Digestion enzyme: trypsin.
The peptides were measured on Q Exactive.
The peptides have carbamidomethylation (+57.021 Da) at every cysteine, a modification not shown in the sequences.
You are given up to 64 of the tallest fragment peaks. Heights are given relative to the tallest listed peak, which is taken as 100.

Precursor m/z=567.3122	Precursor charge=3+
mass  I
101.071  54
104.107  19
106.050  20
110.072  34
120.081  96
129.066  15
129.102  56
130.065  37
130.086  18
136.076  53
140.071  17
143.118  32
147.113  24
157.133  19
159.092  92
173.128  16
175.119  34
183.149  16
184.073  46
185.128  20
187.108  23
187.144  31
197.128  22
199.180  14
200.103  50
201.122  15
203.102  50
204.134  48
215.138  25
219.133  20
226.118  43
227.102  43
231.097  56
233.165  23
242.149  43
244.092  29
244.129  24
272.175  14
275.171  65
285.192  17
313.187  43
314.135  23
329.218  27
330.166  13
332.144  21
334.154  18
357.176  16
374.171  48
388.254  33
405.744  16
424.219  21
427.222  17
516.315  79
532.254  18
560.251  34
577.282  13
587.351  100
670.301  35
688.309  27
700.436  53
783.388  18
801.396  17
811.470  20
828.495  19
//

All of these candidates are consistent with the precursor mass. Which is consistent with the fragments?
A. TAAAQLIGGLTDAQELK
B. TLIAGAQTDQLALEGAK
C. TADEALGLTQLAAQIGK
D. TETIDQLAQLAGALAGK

D, TETIDQLAQLAGALAGK. Per candidate, the matched b and y ions number 2 for A, 3 for B, 6 for C and 13 for D.

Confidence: 0.99
What each peak is: {"Q immonium": 101.07, "y1-H2O": 129.10, "y1-NH3": 130.09, "y1": 147.11, "y2-NH3": 187.11, "internal AGA": 200.10, "a2": 203.10, "y2": 204.13, "b2": 231.10, "internal LAG": 242.15, "y3": 275.17, "internal QLA": 313.19, "b3-H2O": 314.14, "internal TID": 330.17, "b3": 332.14, "internal IDQ": 357.18, "y4": 388.25, "b4-H2O": 427.22, "y6": 516.32, "b5": 560.25, "y7": 587.35, "b6-H2O": 670.30, "b6": 688.31, "y8": 700.44, "b7-H2O": 783.39, "b7": 801.40, "y9-NH3": 811.47, "y9": 828.50}